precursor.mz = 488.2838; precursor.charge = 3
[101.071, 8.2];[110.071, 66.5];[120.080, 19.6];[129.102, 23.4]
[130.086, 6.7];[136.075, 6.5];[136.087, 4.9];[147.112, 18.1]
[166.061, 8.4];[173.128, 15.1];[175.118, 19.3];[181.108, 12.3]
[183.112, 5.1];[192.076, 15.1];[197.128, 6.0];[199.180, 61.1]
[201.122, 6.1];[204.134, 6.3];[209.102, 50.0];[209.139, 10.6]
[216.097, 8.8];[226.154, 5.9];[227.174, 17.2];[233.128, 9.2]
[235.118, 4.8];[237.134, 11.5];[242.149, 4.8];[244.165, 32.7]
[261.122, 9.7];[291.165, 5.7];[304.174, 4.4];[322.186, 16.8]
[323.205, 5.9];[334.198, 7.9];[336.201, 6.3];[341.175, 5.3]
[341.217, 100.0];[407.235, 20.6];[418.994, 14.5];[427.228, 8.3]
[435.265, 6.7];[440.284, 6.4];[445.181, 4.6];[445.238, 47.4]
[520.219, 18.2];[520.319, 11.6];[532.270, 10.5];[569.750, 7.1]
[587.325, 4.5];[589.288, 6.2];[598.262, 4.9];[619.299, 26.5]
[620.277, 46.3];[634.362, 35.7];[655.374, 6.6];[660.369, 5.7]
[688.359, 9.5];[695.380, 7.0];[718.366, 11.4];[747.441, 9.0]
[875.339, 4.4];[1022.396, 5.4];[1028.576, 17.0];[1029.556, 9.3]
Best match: LLAHPYLSQVPPK
Probability correct: 0.99
Mods: none
Precursor mass error: -3.3 ppm
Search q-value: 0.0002
Source protein: Anhydro-N-acetylmuramic acid kinase (anmK, A0A0K2G7A3)
Location: 238-250
Neutral mass: 1461.830 Da
Peaks accounted for: 341.217 -> y3; 110.071 -> Imm-H; 199.180 -> a2; 244.165 -> y2; 129.102 -> y1-H2O; 147.112 -> y1; 227.174 -> b2; 1028.576 -> y9; 322.186 -> internal LAH; 688.359 -> internal PYLSQV; 101.071 -> Imm-Q; 695.380 -> b6; 130.086 -> y1-NH3; 435.265 -> b4; 655.374 -> y6; 136.075 -> Imm-Y; 440.284 -> y4; 323.205 -> y3-H2O; 226.154 -> y2-H2O

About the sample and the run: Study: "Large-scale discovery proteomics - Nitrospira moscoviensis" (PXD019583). Sample source (organism): Nitrospira moscoviensis. Sample conditions: run type: fraction series; strain: M-1; genome: NZ_CP011801.1; material: cells; medium: NOB mineral salts medium with nitrite; setting: membrane bioreactor, steady state; extract: soluble protein fraction, high pH reversed-phase fractionated; fraction: high pH fraction 6. Peptides were produced with trypsin as the protease. What were the spectra measured on? Q Exactive.